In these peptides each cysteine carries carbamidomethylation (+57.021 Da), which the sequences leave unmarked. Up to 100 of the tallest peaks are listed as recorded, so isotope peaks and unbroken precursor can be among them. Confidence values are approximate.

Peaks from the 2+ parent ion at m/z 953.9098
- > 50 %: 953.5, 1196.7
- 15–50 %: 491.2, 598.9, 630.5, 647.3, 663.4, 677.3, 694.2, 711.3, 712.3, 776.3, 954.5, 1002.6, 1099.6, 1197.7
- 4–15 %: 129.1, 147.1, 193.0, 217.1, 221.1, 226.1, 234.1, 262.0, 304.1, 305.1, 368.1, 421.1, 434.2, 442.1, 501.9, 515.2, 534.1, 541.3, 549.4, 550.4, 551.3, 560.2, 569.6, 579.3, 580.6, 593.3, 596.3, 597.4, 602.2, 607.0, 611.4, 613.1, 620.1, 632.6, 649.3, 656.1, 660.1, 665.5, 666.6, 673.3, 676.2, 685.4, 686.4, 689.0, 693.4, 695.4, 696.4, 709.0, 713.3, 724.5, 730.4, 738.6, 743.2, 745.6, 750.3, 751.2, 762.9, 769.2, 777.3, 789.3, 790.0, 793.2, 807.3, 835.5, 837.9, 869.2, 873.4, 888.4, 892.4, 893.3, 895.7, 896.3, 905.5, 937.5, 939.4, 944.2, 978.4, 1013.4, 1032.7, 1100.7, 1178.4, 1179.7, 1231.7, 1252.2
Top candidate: GYM(+15.99)NNDPPPELNDEASK 0.99
Mods: oxidation on M3
Formula: C79H119N21O32S
Error: -0.0 ppm
Explained intensity: 35%
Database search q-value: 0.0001
Neutral mass: 1905.805 Da
Stretches of unproven order: G1-Y2, E10-L11, E14-S16
Annotation:
m/z 147.1: y1 +K
m/z 434.2: y4 +EAS
m/z 549.4: y5 +D
m/z 663.4: y6 +N
m/z 905.5: y8 +EL
m/z 1002.6: y9 +P
m/z 1099.6: y10 +P
m/z 550.4: y10++
m/z 1196.7: y11 +P
m/z 598.9: y11++
m/z 221.1: b2 +GY
m/z 368.1: b3 +M(+15.99)
m/z 596.3: b5 +NN
m/z 711.3: b6 +D
m/z 129.1: y1-H2O
m/z 217.1: y2-NH3
m/z 579.3: b5-NH3
m/z 694.2: b6-NH3
m/z 597.4: b5 isotope
m/z 695.4: b6-NH3 isotope
m/z 712.3: b6 isotope
m/z 1100.7: y10 isotope
m/z 1197.7: y11 isotope

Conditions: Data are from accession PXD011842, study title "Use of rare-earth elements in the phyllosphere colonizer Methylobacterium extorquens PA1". Taxon: Methylorubrum extorquens PA1. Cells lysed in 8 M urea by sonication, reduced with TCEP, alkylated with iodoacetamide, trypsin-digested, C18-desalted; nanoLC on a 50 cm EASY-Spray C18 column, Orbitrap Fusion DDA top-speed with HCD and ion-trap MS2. The sample: strain: PA1; material: bacterial cells. Digestion: trypsin. These are HCD spectra acquired on Orbitrap Fusion. Expect fragment mass errors of up to 0.5 m/z.